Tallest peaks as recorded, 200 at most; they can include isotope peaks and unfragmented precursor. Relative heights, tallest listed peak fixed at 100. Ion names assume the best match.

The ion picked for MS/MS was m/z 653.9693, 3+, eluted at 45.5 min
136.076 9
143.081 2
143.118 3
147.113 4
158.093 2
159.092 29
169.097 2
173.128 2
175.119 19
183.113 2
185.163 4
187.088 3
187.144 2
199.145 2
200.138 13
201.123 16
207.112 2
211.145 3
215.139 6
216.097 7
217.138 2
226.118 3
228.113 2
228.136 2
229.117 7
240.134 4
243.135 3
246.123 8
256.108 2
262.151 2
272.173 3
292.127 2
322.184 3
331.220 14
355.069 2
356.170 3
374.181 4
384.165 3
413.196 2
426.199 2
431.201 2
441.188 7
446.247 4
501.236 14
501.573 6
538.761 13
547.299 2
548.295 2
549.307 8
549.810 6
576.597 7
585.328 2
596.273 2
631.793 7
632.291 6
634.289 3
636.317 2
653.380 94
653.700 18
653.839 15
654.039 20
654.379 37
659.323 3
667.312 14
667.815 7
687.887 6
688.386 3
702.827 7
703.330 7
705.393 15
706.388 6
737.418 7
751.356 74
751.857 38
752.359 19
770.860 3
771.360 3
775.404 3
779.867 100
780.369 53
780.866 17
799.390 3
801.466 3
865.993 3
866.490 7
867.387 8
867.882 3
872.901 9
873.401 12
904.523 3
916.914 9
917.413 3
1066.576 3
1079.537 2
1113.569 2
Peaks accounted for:
y1 +R	175.119
y2 +R	331.220
y3 +D	446.247
y9^2	538.761
y10^2 +D	596.273
y11^2 +A	631.793
y12^2 +A	667.312
y13^2 +A	702.827
y14^2 +P	751.356
y15^2 +G	779.867
y16^2 +W	872.901
b3 +AGS	216.097
y1-NH3	158.093
y15-H2O^2	770.860
b4-H2O	384.165
b5-H2O	441.188
internal AA	143.081
internal PA	169.097
internal GPA	226.118
internal PAA	240.134
internal PAAAD	426.199
W immonium	159.092
y11^2 13C	632.291
y12^2 13C	667.815
y13^2 13C	703.330
y14^2 13C	751.857
y14^2 13C2	752.359
y15-H2O^2 13C	771.360
y15^2 13C	780.369
y15^2 13C2	780.866
y16^2 13C	873.401
Possible sequences: {"AGSWGPAAADEMLAADDRR": 0.99}
Chemical formula: C81H126N26O29S
Calculated mass: 1958.8905 Da
Matched intensity: 52%
Protein match: Glucose-6-phosphate 1-dehydrogenase (zwf, Q0RH17)
Residues: 488-506
Species: Frankia alni
Neutral mass: 1958.886 Da
Order taken from the database: A1-S3, E11-D16

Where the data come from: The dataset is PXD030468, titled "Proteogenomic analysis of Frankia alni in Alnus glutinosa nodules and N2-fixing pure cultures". Organism(s): Frankia alni. enzyme=trypsin. The mass spectrometer was Q Exactive HF.